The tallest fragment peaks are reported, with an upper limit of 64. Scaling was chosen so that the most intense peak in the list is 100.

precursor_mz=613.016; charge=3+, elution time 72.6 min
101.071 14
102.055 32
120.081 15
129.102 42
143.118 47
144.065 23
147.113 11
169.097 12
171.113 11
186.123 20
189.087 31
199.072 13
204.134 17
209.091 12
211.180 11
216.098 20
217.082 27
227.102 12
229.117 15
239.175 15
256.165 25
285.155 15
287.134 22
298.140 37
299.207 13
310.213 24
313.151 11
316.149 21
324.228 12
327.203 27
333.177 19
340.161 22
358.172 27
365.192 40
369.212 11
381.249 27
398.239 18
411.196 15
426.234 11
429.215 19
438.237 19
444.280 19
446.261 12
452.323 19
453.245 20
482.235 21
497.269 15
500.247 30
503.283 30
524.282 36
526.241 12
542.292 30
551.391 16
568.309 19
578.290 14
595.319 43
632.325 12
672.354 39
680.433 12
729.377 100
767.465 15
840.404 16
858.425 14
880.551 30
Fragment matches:
102.055 → imm E
129.102 → y1-H2O
147.113 → y1
189.087 → a2
199.072 → b2-H2O
217.082 → b2
298.140 → b3-H2O
316.149 → b3
324.228 → PLL internal
333.177 → y2
365.192 → y6^2+
446.261 → y3
452.323 → IKPL internal
503.283 → y4
632.325 → y5
729.377 → y6
767.465 → b7
840.404 → y7-H2O
858.425 → y7
880.551 → b8
What it could be:
* DTVIKPLLVEPEGLE[Carbamidomethyl]K: moderate

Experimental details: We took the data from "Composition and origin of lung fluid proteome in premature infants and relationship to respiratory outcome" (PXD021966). Species of origin: Homo sapiens. Recorded for this sample: material: blood plasma; clinical group: intubated premature infant with lung injury. The enzyme used for digestion was trypsin. Fragmentation was carried out by HCD, with Q Exactive as the instrument.